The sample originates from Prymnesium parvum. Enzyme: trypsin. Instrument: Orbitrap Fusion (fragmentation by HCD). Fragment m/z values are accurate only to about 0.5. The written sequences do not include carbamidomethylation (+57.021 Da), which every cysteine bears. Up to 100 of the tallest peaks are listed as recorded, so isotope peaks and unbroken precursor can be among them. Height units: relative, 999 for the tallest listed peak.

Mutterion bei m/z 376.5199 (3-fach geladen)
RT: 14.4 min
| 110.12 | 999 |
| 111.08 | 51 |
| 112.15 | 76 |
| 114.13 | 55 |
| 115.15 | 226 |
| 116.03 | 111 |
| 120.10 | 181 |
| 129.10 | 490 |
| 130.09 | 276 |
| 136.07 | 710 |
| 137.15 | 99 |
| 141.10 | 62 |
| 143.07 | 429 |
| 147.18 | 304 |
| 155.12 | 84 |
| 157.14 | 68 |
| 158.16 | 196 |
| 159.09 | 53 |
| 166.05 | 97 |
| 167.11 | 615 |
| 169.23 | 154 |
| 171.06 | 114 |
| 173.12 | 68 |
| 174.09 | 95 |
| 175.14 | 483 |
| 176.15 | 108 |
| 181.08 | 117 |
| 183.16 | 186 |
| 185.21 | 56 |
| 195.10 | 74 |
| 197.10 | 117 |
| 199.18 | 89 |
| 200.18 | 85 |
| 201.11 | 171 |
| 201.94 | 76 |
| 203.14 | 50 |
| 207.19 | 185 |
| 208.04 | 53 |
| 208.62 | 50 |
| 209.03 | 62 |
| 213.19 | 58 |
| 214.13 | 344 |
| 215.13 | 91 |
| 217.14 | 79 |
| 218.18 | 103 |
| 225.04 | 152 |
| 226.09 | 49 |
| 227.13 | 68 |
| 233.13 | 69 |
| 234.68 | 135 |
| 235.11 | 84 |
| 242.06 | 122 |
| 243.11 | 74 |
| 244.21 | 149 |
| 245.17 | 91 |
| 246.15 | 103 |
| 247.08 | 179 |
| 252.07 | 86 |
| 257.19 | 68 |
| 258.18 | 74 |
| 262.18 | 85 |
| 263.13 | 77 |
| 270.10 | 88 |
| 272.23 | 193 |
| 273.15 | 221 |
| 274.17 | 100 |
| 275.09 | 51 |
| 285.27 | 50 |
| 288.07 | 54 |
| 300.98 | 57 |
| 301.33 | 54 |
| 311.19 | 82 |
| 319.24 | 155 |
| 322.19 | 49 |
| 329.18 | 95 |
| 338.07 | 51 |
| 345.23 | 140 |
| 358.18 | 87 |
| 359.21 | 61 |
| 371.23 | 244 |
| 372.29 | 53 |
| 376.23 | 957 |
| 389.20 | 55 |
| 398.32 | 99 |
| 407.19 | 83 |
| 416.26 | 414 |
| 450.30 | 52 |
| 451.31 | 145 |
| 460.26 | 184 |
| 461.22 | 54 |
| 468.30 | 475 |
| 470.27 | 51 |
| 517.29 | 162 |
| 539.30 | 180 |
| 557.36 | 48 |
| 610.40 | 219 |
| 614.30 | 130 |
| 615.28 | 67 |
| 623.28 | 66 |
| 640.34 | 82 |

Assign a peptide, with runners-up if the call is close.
{"QMEVSHPTAK": "99%"}

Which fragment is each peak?
110.12 Imm-H, 129.10 y1-H2O, 147.18 y1, 214.13 y6 3+, 218.18 y2, 242.06 b2-H2O, 319.24 y3, 389.20 b3, 416.26 y4, 640.34 y6

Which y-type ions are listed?
y1, y2, y3, y4 and y6.

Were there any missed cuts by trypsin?
Missed cleavages: none.

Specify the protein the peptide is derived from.
T-complex protein 1 subunit delta (AB1Y20_014636, A0AB34IE59), residues 88 to 97.

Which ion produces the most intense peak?
m/z: 110.12 | Ion: Imm-H | Description: the immonium ion of histidine